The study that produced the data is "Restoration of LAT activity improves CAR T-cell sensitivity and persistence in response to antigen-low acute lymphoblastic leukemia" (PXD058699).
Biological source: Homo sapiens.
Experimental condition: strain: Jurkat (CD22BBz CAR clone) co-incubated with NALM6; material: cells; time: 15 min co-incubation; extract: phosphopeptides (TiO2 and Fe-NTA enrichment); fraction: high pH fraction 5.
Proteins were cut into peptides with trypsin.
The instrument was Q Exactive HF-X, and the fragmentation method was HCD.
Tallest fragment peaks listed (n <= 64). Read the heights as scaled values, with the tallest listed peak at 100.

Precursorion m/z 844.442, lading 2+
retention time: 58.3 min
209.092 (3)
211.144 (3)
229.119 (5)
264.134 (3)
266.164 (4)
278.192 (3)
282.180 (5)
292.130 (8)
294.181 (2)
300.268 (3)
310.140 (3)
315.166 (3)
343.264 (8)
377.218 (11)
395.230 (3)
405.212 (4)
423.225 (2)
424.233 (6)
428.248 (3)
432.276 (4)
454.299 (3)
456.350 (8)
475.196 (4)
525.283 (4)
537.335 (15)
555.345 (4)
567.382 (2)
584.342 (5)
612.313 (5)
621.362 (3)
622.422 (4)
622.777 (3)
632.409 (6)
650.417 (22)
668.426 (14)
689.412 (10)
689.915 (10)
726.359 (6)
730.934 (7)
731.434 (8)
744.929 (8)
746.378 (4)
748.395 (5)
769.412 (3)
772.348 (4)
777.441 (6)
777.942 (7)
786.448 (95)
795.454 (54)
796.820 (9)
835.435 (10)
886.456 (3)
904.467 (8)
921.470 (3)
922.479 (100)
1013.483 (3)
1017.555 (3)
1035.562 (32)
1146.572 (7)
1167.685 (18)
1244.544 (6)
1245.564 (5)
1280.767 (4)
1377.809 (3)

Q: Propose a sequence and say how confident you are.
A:
  ET(ph)PIK(+4)IPVNSTGTDK(+4), probability 99%

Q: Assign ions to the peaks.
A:
- int(PI), 211.144
- y2, 266.164
- b3-H3PO4, 310.140
- int(PIK(+4)), 343.264
- b4-H3PO4, 423.225
- y4, 424.233
- int(PIK(+4)I), 456.350
- y5, 525.283
- b5-H3PO4, 555.345
- y11^2+, 584.342
- y6, 612.313
- b6-H3PO4, 668.426
- y13^2+, 689.412
- y13^2+ isotope, 689.915
- y7, 726.359
- y14-H3PO4^2+, 730.934
- y14-H3PO4^2+ isotope, 731.434
- b6-H2O, 748.395
- precursor-H3PO4^2+, 795.454
- precursor-H2O^2+, 835.435
- y9-H2O, 904.467
- y9, 922.479
- y10-H2O, 1017.555
- y10, 1035.562
- b10-NH3, 1146.572
- y11, 1167.685
- y12, 1280.767
- y13, 1377.809

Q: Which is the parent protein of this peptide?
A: Maternal embryonic leucine zipper kinase (MELK, Q14680), residues 477 to 491.

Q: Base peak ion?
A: m/z 922.479 is identified as y9, representing the last 9 residues (PVNSTGTDK), charge 1+.

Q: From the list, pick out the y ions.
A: y2, y4, y5, y6, y7, y9, y10, y11, y12 and y13.

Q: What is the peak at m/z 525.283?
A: m/z 525.283 corresponds to y5, i.e. the last 5 residues (TGTDK), charge 1+.